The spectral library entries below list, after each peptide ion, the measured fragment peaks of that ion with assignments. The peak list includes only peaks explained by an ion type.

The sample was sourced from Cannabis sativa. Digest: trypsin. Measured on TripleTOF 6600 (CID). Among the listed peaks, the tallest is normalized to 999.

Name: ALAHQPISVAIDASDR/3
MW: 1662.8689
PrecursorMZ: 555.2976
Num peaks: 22
157.134 129 a2
175.119 116 y1
185.127 55 b2
266.124 34 internal HQ
377.177 70 y3
393.222 32 b4
400.721 33 b8-H2O²⁺
448.214 387 y4
450.254 42 b9-H2O²⁺
521.280 332 b5
563.241 999 y5
618.327 44 b6
676.322 562 y6
731.422 99 b7
747.361 520 y7
800.436 190 b8-H2O
818.455 221 b8
846.435 59 y8
899.500 54 b9-H2O
917.536 72 b9
933.462 285 y9
988.551 252 b10
Confidence in the match: 99%

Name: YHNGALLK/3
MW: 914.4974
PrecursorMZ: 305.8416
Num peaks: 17
110.073 54 immonium H
129.102 239 y1-H2O
130.086 166 y1-NH3
136.076 136 immonium Y
147.112 556 y1
187.145 136 y3²⁺
260.197 656 y2
272.118 92 b5²⁺
283.123 54 b2-H2O
300.169 136 precursor-NH3³⁺
301.131 192 b2
373.285 999 y3
415.171 54 b3
444.320 76 y4
472.196 414 b4
526.204 349 b5-NH3
543.229 510 b5
Confidence in the match: 99%

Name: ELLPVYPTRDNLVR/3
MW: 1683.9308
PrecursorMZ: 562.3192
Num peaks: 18
136.075 10 immonium Y
169.132 70 internal PV-CO
175.118 33 y1
197.128 77 internal PV
215.138 182 a2
225.123 27 b2-H2O
243.134 175 b2
356.217 12 b3
360.191 16 internal PVY
443.913 167 y11³⁺
485.772 84 y8²⁺
501.310 43 y4
567.304 202 y9²⁺
616.837 77 y10²⁺
665.367 999 y11²⁺
721.906 132 y12²⁺
953.512 33 y8-NH3
1116.573 15 y9-NH3
Confidence in the match: 99%

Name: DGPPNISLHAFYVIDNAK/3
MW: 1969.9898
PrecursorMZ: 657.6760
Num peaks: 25
110.072 371 immonium H
120.079 118 immonium F
129.102 118 y1-H2O
130.087 107 y1-NH3
136.073 154 immonium Y
145.060 95 a2
147.114 118 y1
209.105 118 internal HA
212.103 142 internal PN
218.151 107 y2
325.187 130 internal PNI
332.193 118 y3
447.224 130 y4
560.301 375 y5
600.326 391 y16³⁺
622.356 142 internal PPNISL
659.373 225 y6
662.364 130 internal PNISLH
689.371 107 y12²⁺
802.932 130 y14²⁺
822.429 308 y7
851.456 999 y15²⁺
899.979 166 y16²⁺
969.521 332 y8
1040.539 350 y9
Confidence in the match: 99%

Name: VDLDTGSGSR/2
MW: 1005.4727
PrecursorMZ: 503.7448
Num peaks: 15
112.087 60 immonium R-NH3
158.091 45 y1-NH3
175.119 45 y1
187.106 150 a2
201.124 105 internal DL-CO
215.103 374 b2
229.119 105 internal DL
319.173 75 y3
443.214 105 b4
463.233 224 y5
564.273 843 y6
661.285 150 y7-H2O
679.303 999 y7
792.381 754 y8
907.407 478 y9
Confidence in the match: 99%